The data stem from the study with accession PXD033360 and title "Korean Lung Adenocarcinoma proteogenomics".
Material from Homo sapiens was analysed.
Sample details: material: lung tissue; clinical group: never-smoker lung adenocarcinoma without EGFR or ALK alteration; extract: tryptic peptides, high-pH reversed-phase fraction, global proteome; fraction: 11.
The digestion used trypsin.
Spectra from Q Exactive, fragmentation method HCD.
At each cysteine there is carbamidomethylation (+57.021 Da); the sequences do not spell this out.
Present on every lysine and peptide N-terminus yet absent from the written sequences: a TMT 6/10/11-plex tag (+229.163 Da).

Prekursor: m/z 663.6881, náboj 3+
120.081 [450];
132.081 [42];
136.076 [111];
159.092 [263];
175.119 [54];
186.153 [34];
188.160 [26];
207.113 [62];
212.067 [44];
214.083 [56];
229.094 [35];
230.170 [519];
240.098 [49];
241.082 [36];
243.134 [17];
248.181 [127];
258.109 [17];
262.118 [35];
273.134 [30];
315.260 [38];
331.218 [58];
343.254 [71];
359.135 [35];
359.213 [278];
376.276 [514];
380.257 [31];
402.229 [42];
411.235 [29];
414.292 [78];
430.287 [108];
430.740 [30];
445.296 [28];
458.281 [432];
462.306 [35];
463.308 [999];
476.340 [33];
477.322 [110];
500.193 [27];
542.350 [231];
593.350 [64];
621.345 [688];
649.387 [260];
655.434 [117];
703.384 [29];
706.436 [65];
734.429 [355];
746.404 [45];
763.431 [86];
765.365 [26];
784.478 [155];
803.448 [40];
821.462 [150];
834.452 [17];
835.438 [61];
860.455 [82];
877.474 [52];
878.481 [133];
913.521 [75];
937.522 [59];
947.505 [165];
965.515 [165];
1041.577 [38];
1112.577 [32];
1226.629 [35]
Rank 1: EVYLSGSFNNWSK (confident)
Modifications: only the fixed ones | Elemental formula: C86[13C]8H139N19[15N]2O26 | Calculated monoisotopic mass: 1988.0409 Da | Intensity explained: 76% | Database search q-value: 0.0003 | Taxon: Homo sapiens | Measured neutral mass: 1988.042 Da | Order taken from the database: none
Ions assigned:
* 376.276 = y1
* 463.308 = y2
* 649.387 = y3
* 763.431 = y4
* 877.474 = y5
* 359.213 = b1
* 458.281 = b2
* 621.345 = b3
* 734.429 = b4
* 821.462 = b5
* 878.481 = b6
* 965.515 = b7
* 1112.577 = b8
* 1226.629 = b9
* 445.296 = y2-H2O
* 746.404 = y4-NH3
* 803.448 = b5-H2O
* 947.505 = b7-H2O
* 331.218 = a1
* 430.287 = a2
* 593.350 = a3
* 706.436 = a4
* 937.522 = a7
* 229.094 = internal-NN
* 262.118 = internal-FN
* 120.081 = Imm-F
* 136.076 = Imm-Y
* 159.092 = Imm-W
* 230.170 = whole tag